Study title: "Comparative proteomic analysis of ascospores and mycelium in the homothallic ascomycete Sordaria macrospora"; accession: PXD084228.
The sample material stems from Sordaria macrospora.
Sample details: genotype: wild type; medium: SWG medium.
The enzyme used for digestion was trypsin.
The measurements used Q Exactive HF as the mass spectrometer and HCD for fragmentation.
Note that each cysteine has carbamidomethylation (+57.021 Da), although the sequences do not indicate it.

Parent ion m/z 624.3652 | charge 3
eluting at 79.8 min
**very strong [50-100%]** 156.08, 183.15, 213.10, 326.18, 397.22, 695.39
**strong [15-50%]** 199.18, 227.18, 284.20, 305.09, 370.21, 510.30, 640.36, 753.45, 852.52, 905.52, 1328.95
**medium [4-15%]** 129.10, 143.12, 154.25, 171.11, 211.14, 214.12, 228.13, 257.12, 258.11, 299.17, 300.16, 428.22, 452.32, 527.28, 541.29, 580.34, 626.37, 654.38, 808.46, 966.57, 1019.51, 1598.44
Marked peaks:
y(1) 156.08
y(2) 213.10
y(3) 326.18
y(4) 397.22
y(5) 510.30
y(8) 695.39
y(9) 808.46
y(10) 905.52
b(2) 227.18
b(3) 284.20
b(7) 654.38
b(8) 753.45
b(9) 852.52
b(10) 966.57
a(2) 199.18
LG-28 internal 143.12
LG internal 171.11
PL-28 internal 183.15
PL internal 211.14
VN internal 214.12
GAV internal 228.13
EGA internal 258.11
LGGA internal 299.17
GLE internal 300.16
Proposed peptide: ILGLEGAVVNPLGGAIALGH [0.99]
Elemental formula: C85H143N23O24
Cleavages seen: 13 of 19
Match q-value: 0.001
Protein: acetyl-CoA C-acetyltransferase (SMACR_04779, A0A8S9A127)
Taxon: Sordaria macrospora
Precursor neutral mass: 1870.074 Da
Cleavage: one end was not made by the enzyme
Residues the ladder does not order: L4-A7, G13-A15